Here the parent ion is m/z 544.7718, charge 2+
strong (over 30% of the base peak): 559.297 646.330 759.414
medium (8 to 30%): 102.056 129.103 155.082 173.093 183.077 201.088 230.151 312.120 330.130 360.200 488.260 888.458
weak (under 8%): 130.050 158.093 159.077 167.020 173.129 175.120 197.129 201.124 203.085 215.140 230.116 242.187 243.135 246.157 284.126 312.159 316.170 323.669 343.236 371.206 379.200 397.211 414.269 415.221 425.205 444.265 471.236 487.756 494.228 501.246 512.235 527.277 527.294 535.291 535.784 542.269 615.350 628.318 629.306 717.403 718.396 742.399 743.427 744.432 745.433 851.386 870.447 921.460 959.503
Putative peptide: EAELSAQNAR, near certain, 99%
Theoretical neutral mass: 1087.5258 Da
Intensity explained: 75%
Species: Nitratidesulfovibrio vulgaris
Observed mass: 1087.529 Da
Order not fixed by the main ion series: none
Fragment annotation:
ion	m/z
a1	102.056
y1-NH3	158.093
int(SA)	159.077
a2	173.093
int(LS-CO)	173.129
y1	175.120
b2-H2O	183.077
b2	201.088
int(LS)	201.124
int(EL-CO)	215.140
int(EL)	243.135
y2	246.157
b3-H2O	312.120
y6++	323.669
b3	330.130
y3	360.200
y7-H2O++	371.206
b4-H2O	425.205
y4-NH3	471.236
y4	488.260
b5-H2O	512.235
y5-NH3	542.269
y5	559.297
y6-H2O	628.318
y6-NH3	629.306
y6	646.330
y7	759.414
y8-H2O	870.447
y8	888.458
y9	959.503

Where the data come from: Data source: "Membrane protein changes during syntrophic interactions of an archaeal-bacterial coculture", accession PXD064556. The study's record names Nitratidesulfovibrio vulgaris str. Hildenborough and Methanococcus maripaludis S2. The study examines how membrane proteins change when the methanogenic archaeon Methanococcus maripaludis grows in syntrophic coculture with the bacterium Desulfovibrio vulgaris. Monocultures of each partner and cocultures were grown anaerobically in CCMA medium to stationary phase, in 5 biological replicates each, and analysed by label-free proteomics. Recorded for this sample: material: whole cells; medium: CCMA medium, anaerobic, 37 °C; time: stationary phase. Proteolytic enzyme: trypsin. Tandem mass spectra were obtained on Orbitrap Exploris 480 by means of HCD fragmentation.